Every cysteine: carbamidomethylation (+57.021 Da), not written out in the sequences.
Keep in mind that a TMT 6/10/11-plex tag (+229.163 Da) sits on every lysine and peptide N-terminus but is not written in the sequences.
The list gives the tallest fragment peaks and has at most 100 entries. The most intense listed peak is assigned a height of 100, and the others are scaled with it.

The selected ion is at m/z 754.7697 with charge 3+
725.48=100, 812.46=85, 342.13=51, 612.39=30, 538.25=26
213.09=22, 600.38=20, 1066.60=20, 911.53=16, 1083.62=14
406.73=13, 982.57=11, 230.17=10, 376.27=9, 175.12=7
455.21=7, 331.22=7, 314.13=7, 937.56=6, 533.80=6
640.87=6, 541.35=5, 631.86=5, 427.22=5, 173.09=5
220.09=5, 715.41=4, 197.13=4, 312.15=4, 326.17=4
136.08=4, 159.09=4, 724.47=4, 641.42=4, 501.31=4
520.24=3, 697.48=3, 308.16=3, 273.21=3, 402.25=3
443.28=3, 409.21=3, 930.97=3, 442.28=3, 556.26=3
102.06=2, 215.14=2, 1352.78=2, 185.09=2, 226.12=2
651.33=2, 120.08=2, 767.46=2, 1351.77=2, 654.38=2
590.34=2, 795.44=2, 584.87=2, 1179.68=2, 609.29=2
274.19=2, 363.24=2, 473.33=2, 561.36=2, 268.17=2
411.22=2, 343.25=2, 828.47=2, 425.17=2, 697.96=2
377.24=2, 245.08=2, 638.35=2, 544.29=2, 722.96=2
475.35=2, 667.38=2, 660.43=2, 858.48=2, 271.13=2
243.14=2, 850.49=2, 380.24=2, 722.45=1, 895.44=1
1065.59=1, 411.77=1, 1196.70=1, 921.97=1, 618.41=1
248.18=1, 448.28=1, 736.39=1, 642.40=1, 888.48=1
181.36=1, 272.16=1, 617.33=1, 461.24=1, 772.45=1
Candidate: TPLALPDEITAVPDVVQVR (0.99)
Mods: only the fixed ones; Chemical formula: C99[13C]4H173N24[15N]O31; Calculated mass: 2261.2834 Da; Measured neutral mass: 2261.287 Da; Order not shown by the fragments: P2-L3, P6-D7
Interpreted peaks: 102.06 = E immonium, 173.09 = internal TA, 175.12 = y1, 185.09 = internal PD-CO, 197.13 = internal VP, 213.09 = internal PD, 215.14 = internal IT, 230.17 = intact tag, 243.14 = internal EI, 245.08 = internal DE, 268.17 = internal AVP, 272.16 = internal TAV, 274.19 = y2, 312.15 = internal VPD, 326.17 = internal LPD, 331.22 = b1, 342.13 = internal PDE, 402.25 = y3, 406.73 = y7 2+, 411.22 = internal VPDV, 455.21 = internal LPDE, 501.31 = y4, 533.80 = y10-NH3 2+, 541.35 = b3, 556.26 = internal PDEIT, 590.34 = y11-NH3 2+, 600.38 = y5, 612.39 = b4, 638.35 = internal PDVVQV, 697.48 = a5, 715.41 = y6, 725.48 = b5, 795.44 = y7-NH3, 812.46 = y7, 911.53 = y8, 937.56 = b7, 982.57 = y9, 1066.60 = b8, 1083.62 = y10, 1179.68 = b9, 1196.70 = y11, 1351.77 = b11, 1352.78 = b11 isotope

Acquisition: Source organism: Oceanidesulfovibrio marinus. The sample: run type: fraction series; strain: CS1; material: cells. Proteolytic enzyme: trypsin. Spectra from Q Exactive Plus, fragmentation method HCD.